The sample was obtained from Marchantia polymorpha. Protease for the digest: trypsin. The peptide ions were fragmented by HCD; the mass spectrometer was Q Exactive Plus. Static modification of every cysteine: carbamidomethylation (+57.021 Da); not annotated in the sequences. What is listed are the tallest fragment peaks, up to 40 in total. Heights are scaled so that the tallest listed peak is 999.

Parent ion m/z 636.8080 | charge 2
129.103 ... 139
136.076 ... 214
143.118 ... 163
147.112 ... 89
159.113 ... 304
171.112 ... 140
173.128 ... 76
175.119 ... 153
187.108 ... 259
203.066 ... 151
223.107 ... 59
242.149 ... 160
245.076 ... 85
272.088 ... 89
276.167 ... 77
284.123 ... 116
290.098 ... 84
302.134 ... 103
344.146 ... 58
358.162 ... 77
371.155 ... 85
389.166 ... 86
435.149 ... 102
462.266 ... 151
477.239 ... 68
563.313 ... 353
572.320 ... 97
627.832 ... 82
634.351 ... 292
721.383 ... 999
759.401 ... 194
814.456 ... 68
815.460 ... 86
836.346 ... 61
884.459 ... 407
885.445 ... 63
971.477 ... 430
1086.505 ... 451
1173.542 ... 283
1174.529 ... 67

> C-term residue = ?
The residue is arginine (R).

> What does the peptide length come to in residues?
It contains 12 residues.

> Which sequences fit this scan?
VSDSYSATSVTR
Match confidence: 0.99

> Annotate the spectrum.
{"136.076": "immonium Y", "159.113": "a(2)", "175.119": "y(1)", "187.108": "b(2)", "203.066": "int. SD", "272.088": "int. SDS-H2O", "276.167": "y(2)", "284.123": "b(3)-H2O", "290.098": "int. SDS", "302.134": "b(3)", "371.155": "b(4)-H2O", "389.166": "b(4)", "462.266": "y(4)", "477.239": "y(9)-H2O++", "563.313": "y(5)", "634.351": "y(6)", "721.383": "y(7)", "971.477": "y(9)", "1086.505": "y(10)", "1173.542": "y(11)"}

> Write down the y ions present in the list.
y1, y2, y4, y5, y6, y7, y9, y10 and y11.